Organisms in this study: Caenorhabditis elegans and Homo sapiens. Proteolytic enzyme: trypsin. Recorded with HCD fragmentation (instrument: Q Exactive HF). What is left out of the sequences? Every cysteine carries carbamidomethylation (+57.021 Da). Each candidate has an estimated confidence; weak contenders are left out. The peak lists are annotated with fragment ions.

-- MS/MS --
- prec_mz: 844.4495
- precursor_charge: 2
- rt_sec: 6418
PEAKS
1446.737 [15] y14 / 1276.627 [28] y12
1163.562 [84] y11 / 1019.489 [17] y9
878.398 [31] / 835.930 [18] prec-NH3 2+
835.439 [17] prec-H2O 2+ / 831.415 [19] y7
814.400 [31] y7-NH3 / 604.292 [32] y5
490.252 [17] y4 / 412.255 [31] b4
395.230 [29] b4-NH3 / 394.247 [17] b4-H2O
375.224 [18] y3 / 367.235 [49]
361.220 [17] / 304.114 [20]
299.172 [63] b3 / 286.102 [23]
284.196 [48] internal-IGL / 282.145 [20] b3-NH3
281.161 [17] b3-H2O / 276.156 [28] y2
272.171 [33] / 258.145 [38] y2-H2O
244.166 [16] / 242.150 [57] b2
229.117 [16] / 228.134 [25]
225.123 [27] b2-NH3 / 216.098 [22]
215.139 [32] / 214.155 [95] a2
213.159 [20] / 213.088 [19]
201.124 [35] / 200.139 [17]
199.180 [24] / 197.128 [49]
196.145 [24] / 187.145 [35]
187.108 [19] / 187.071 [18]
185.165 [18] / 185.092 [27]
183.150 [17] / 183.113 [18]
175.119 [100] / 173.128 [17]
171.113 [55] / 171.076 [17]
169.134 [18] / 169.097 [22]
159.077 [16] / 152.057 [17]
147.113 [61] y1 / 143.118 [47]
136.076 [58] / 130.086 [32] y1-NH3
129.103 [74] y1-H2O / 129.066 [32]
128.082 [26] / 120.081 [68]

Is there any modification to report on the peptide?
The answer is no.

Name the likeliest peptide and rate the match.
QIGLIGSSTNLNDVEK 99%